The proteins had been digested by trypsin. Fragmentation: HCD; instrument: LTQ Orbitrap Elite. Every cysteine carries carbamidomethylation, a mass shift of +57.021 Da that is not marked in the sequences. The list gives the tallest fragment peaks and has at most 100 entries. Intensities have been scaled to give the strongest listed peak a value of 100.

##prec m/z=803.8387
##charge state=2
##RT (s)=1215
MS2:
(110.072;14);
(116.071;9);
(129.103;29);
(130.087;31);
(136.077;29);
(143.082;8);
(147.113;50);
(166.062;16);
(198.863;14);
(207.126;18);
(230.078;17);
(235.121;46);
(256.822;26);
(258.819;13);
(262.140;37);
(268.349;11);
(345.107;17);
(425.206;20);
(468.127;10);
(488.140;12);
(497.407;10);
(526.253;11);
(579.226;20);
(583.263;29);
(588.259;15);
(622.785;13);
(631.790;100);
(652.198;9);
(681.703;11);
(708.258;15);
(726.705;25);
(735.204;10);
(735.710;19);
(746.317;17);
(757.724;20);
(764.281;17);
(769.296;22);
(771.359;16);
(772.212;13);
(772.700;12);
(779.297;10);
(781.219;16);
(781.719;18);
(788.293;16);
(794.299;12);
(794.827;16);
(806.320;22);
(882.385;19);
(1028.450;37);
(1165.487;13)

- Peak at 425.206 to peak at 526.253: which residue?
  Observed difference: 101.047. Matching residue: threonine (T). Residue mass: 101.048.

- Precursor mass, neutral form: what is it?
  With 1.00728 as the proton mass, (m/z − 1.00728) × 2 = 1605.663 Da.

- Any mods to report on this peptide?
  The answer is no.

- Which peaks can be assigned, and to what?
  y1 (147.113), y2 (262.140), y3 (425.206), y4 (526.253), y7 (771.359), y9 (1028.450), y10++ (583.263), y11++ (631.790), y14++ (746.317), b3 (230.078), b4 (345.107), b6 (579.226), b7 (708.258), y1-H2O (129.103), y1-NH3 (130.087), y8-NH3 (882.385), y11-H2O++ (622.785), precursor-H2O++ (794.827), int(PH-CO) (207.126), int(PH) (235.121), imm(H) (110.072), imm(Y) (136.077)

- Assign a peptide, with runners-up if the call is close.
  * DGGDPHEQGTSTYDK, 99%